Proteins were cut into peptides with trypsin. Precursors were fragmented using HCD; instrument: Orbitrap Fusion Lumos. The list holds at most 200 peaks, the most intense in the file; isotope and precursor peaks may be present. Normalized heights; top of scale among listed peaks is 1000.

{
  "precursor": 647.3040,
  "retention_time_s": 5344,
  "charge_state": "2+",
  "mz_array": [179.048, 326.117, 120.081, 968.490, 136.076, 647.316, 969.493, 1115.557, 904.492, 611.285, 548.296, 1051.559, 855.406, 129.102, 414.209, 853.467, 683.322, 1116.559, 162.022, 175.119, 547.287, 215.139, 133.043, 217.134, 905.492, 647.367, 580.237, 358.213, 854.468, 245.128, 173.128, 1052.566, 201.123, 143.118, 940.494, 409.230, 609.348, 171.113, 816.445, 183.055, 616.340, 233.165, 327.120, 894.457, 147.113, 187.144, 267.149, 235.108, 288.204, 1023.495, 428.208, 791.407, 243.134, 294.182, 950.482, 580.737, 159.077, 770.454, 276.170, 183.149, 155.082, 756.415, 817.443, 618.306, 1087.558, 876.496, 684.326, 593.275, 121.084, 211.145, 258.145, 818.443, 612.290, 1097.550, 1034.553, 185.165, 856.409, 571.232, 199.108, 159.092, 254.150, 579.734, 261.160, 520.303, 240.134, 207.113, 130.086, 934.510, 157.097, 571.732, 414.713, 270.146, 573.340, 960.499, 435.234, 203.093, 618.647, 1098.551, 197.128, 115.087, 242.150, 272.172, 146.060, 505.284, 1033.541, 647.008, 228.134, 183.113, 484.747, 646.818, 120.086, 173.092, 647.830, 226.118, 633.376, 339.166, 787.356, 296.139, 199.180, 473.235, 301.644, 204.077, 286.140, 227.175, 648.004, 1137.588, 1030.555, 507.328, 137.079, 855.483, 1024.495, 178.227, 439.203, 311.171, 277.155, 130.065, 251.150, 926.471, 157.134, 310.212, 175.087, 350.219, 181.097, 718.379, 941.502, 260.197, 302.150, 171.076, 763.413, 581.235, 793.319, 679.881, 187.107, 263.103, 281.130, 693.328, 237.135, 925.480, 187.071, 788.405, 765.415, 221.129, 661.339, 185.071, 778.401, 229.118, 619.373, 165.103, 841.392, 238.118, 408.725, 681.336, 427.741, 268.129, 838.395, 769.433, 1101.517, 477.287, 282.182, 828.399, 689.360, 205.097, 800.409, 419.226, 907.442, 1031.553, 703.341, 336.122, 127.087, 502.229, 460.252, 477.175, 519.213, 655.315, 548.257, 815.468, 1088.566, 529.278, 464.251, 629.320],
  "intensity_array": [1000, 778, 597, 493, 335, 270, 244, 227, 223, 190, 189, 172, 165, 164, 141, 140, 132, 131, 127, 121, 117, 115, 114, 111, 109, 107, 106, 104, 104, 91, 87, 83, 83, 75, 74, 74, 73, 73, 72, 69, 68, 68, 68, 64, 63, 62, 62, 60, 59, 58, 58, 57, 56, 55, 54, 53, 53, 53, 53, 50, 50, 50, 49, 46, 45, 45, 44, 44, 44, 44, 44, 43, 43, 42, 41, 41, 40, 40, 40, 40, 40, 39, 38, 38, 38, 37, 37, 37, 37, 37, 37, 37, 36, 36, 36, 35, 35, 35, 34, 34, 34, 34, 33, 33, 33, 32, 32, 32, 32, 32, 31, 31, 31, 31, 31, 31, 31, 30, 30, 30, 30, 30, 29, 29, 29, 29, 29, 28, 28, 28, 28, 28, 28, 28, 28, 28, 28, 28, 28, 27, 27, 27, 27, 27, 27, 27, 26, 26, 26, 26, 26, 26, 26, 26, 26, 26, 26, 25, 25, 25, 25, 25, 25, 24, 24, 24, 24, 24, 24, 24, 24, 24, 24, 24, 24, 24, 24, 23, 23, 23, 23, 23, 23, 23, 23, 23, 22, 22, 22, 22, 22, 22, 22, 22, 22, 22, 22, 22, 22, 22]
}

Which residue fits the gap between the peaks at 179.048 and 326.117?
The gap comes to 147.069. The residue that fits is phenylalanine (F), residue mass 147.068.

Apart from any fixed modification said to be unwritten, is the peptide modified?
Yes: oxidation on M5 and carbamidomethylation on C10.

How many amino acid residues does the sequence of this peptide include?
10 residues long.

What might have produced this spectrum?
1. KFSTM(ox)PFLFC(cam) [99%]

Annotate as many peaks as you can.
imm(F) 120.081; imm(F) M+1 121.084; imm(C(cam)) 133.043; y1 179.048; internal FS-CO 207.113; internal PF-CO 217.134; internal FL-CO 233.165; internal FS 235.108; internal PF 245.128; internal FL 261.160; b2 276.170; y2 326.117; y2 M+1 327.120; internal STM(ox) 336.122; internal PFL 358.213; b7²⁺ 428.208; y3 439.203; b4 464.251; b8²⁺ 484.747; internal PFLF 505.284; b5-CH4SO 547.287; b5-H2O 593.275; b5 611.285; b5 M+1 612.290; y5 683.322; y5 M+1 684.326; b7-CH4SO 791.407; b7 855.406; b7 M+1 856.409; b8-CH4SO 904.492; b8-CH4SO M+1 905.492; a8 940.494; a8 M+1 941.502; b8-H2O 950.482; b8 968.490; b8 M+1 969.493; b9-CH4SO 1051.559; b9-CH4SO M+1 1052.566; a9 1087.558; a9 M+1 1088.566; b9-H2O 1097.550; b9-H2O M+1 1098.551; b9 1115.557; b9 M+1 1116.559

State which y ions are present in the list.
y1, y2, y3 and y5.

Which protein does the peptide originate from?
Collagen alpha-1(IV) chain (COL4A1, P02462), residues 1496 to 1505.

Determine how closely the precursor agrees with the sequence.
Theory gives m/z 647.3040; the error is then +0.1 ppm.